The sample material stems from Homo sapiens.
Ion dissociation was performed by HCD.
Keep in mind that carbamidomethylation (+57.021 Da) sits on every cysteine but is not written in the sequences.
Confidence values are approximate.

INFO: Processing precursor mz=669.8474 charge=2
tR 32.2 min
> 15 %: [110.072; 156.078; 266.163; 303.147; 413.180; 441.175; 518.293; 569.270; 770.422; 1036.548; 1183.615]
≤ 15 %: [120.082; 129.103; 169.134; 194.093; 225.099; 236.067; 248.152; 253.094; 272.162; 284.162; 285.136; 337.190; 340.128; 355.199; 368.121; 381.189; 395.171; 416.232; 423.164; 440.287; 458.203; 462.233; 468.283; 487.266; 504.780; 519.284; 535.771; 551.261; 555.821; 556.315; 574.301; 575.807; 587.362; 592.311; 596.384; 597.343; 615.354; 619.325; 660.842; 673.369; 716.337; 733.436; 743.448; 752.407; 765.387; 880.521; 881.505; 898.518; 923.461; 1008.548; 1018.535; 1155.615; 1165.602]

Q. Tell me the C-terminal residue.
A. H, that is, histidine.

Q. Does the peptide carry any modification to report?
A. Nope.

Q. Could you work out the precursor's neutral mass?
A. Multiplying (m/z − 1.00728) by 2 gives a neutral mass of 1337.680 Da.

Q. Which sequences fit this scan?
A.
  TSDHKPVSALFH 99%

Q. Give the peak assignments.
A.
110.07 immonium H
120.08 immonium F
156.08 y1
225.10 internal DH-28
253.09 internal DH
266.16 internal HK
272.16 internal SAL
284.16 internal PVS
285.14 y2-18
303.15 y2
337.19 y6^2
340.13 internal SDH
355.20 internal PVSA
381.19 internal DHK
413.18 a4
416.23 y3
423.16 b4-18
441.18 b4
462.23 b9^2
468.28 internal PVSAL
487.27 y4
518.29 y9^2
551.26 b5-18
569.27 b5
574.30 y5
575.81 y10^2
592.31 b11^2
615.35 internal PVSALF
619.33 y11^2
660.84 prec-18^2
673.37 y6
752.41 y7-18
765.39 b7
770.42 y7
898.52 y8
923.46 b9
1008.55 a10
1018.54 b10-18
1036.55 b10
1155.62 a11
1165.60 b11-18
1183.62 b11

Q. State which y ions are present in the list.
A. y1, y2, y3, y4, y5, y6, y7, y8, y9, y10 and y11.

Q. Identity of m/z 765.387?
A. m/z 765.387 corresponds to b7, i.e. the first 7 residues (TSDHKPV), charge 1+.